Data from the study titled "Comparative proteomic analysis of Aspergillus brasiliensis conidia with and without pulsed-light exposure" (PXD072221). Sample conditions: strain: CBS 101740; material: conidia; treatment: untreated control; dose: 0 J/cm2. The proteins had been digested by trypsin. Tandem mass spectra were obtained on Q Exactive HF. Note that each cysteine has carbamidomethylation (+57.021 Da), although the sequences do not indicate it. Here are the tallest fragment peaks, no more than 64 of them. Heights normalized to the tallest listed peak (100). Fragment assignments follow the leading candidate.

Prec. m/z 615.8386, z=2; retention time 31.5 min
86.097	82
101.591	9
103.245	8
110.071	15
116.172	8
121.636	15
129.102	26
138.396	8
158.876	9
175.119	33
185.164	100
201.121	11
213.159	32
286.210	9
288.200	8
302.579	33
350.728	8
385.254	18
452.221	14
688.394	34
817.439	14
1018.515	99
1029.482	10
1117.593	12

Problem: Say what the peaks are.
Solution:
- a2, 185.164
- y9, 1018.515
- imm. L/I, 86.097
- y6, 688.394
- y1, 175.119
- b2, 213.159
- y7, 817.439
- y10, 1117.593
- y2, 288.200

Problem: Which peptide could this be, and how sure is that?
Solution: IVSNESAEIIR
Chance of being right: 0.99
Next best: -

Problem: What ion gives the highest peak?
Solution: Peak at m/z 185.164, assigned a2: the first 2 residues (IV), charge 1+, minus CO.

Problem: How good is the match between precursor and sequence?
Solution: The error is +0.9 ppm, given a calculated m/z of 615.8381.

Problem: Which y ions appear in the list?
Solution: y1, y2, y6, y7, y9 and y10.